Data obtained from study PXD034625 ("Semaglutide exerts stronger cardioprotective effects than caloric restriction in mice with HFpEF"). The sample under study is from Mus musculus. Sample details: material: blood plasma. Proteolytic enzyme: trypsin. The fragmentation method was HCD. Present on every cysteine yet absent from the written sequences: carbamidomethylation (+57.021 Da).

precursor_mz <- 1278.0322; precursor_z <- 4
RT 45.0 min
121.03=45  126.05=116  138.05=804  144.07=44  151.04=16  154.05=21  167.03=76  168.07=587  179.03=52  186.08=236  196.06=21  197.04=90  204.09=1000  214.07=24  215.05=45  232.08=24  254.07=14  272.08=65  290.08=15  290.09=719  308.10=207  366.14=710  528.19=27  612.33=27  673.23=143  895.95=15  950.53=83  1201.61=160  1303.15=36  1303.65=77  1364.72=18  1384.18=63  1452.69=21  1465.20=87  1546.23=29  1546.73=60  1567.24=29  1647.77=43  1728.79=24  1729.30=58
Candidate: unidentified